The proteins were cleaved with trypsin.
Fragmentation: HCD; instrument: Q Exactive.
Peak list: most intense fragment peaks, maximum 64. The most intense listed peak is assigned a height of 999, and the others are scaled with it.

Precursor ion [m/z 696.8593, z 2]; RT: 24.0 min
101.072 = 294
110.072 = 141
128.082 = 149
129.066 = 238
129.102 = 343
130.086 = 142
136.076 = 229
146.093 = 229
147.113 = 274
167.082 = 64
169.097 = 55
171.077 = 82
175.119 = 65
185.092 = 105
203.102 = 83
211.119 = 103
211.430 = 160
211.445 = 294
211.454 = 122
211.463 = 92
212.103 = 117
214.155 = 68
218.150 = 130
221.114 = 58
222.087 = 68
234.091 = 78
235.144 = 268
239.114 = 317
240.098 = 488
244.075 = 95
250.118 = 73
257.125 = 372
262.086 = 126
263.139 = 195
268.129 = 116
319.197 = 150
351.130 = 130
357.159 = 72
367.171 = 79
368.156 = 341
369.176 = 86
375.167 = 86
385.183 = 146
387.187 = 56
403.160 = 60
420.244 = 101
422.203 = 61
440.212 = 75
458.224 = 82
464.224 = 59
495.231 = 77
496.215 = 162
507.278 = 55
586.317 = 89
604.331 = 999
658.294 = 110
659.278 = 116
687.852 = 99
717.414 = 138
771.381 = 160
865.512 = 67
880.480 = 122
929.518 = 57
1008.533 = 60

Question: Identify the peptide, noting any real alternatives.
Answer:
- QQQQYIPSTTAK (confident)

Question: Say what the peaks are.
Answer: 101.072: a1; 129.102: y1-H2O; 130.086: y1-NH3; 136.076: immonium Y; 147.113: y1; 167.082: int PS-H2O; 185.092: int PS; 203.102: int TT; 218.150: y2; 239.114: b2-H2O; 240.098: b2-NH3; 257.125: b2; 319.197: y3; 367.171: b3-H2O; 368.156: b3-NH3; 385.183: b3; 387.187: int PSTT; 420.244: y4; 458.224: int PSTTA; 495.231: b4-H2O; 496.215: b4-NH3; 507.278: y5; 586.317: y6-H2O; 604.331: y6; 658.294: b5-H2O; 659.278: b5-NH3; 687.852: precursor-H2O++; 717.414: y7; 771.381: b6-H2O; 880.480: y8; 1008.533: y9

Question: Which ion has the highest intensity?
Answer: The signal at m/z 604.331 is annotated y6: the last 6 residues (PSTTAK), charge 1+.